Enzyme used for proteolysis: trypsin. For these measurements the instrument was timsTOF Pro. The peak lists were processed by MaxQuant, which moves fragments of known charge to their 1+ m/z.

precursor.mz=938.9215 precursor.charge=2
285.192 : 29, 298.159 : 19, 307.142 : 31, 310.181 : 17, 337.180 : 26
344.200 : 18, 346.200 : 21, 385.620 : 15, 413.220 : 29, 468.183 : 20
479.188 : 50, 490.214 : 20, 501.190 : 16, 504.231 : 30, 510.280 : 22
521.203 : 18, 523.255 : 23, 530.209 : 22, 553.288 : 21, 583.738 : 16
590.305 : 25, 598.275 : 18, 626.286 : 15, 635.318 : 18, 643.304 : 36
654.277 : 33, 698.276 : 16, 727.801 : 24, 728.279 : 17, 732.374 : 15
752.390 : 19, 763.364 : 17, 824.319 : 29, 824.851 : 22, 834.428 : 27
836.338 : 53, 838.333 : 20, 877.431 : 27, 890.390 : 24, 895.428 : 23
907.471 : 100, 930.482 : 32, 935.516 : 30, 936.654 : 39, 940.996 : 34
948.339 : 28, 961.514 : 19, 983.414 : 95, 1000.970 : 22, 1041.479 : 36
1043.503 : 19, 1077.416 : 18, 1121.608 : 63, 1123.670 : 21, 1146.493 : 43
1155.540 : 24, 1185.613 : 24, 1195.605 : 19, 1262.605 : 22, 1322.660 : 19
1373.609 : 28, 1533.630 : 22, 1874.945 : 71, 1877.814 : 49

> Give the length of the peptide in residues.
15 residues in total.

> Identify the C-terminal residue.
K, lysine.

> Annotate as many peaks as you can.
307.14 [y2], 344.20 [b3], 479.19 [y4], 504.23 [b4], 824.32 [y13-17^2], 836.34 [y7], 983.41 [y8], 1041.48 [b8], 1146.49 [y9], 1373.61 [y11], 1533.63 [y12]

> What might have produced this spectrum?
VLMC(cam)VQYFLEDGDC(cam)K - 0.99